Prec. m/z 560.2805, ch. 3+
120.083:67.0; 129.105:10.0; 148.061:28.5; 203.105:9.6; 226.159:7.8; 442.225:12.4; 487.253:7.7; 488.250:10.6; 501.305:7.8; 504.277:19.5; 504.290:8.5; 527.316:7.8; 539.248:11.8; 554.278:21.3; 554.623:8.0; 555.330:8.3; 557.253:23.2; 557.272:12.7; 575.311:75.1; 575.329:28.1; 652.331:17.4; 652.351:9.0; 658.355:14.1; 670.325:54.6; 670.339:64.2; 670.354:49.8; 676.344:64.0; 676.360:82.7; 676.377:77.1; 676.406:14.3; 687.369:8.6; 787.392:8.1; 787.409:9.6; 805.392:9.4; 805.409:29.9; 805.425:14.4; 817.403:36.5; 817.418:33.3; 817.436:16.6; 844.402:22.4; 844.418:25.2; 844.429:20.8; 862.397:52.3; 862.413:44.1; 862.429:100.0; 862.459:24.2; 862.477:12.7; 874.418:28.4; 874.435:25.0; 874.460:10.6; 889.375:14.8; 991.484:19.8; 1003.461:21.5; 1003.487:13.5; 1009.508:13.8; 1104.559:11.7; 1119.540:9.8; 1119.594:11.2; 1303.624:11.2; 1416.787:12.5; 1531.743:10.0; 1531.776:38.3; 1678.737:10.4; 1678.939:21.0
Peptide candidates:
1. DPKSELFGETARSIE | 99%
Modifications: none
Calculated mass: 1677.8210 Da
Share of listed intensity explained: 48%
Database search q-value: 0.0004
Source protein: Agrin (AGRN, O00468)
Residues: 1156-1170
Interpreted peaks: {"y8": 862.429, "y6": 676.360, "y5": 575.311, "F immonium": 120.083, "b6": 670.339, "b14": 1531.776, "b7": 817.403, "y7": 805.409, "y1": 148.061, "y8-H2O": 844.418, "b8": 874.435, "b5": 557.253, "b9": 1003.461, "parent-H2O³⁺": 554.278, "y9-H2O": 991.484, "y4": 504.277, "b6-H2O": 652.331, "y6-H2O": 658.355, "y9": 1009.508, "b5-H2O": 539.248, "y10-H2O": 1104.559, "y7-H2O": 787.392, "y4-NH3": 487.253}

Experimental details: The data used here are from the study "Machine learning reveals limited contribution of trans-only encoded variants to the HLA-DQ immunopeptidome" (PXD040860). The sample was sourced from Homo sapiens. Experimental condition: run type: fraction series; strain: IHW09090; material: HLA-homozygous B lymphoblastoid cells; medium: RPMI with 15% fetal bovine serum and sodium pyruvate; extract: HLA-DQ-bound peptides (SPVL3 antibody affinity eluate); fraction: RP-HPLC fraction 20. The peptides were measured without protease digestion. MS/MS acquired on TripleTOF 5600.